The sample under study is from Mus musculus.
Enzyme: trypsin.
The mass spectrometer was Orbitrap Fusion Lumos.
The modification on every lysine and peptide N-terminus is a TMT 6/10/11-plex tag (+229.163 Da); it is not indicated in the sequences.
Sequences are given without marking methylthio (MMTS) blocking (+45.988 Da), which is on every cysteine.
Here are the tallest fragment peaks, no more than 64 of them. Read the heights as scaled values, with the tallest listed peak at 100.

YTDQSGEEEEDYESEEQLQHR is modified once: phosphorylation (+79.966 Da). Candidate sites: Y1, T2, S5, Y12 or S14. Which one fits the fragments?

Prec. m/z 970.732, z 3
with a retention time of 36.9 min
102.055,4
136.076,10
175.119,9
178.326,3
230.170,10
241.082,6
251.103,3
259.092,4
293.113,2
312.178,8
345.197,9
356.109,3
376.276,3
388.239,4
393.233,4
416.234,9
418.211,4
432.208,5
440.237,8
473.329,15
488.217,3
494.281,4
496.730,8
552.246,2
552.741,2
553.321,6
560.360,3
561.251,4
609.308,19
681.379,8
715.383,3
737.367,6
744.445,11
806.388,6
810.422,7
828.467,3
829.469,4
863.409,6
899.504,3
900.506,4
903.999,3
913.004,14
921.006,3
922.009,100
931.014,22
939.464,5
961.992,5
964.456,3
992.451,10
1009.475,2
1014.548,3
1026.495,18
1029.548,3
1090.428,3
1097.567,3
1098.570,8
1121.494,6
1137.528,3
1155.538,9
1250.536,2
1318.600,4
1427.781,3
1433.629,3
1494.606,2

Site assignment: S5 (YTDQS(ph)GEEEEDYESEEQLQHR). It is S5, and not T2, that fits b2 at 494.281, b3 at 609.308 and b4 at 737.367. The observation of b2 at 494.281, b3 at 609.308 and b4 at 737.367 is consistent with S5 and inconsistent with Y1. Fits S5, not Y12: b7 at 1090.428, y10 at 1318.600 and y11 at 1433.629.

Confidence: 0.99
Fragment annotation: E immonium = 102.055, Y immonium = 136.076, y1 = 175.119, intact tag = 230.170, y2 = 312.178, b1 = 393.233, y3 = 440.237, b2 = 494.281, y4 = 553.321, b3 = 609.308, y5 = 681.379, b4 = 737.367, b5-H3PO4 = 806.388, y6 = 810.422, b6-H3PO4 = 863.409, y7 = 939.464, b7-H3PO4 = 992.451, y8-NH3 = 1009.475, y8 = 1026.495, b7 = 1090.428, b8-H3PO4 = 1121.494, y9-H2O = 1137.528, y9 = 1155.538, b9-H3PO4 = 1250.536, y10 = 1318.600, y11 = 1433.629, b11-H3PO4 = 1494.606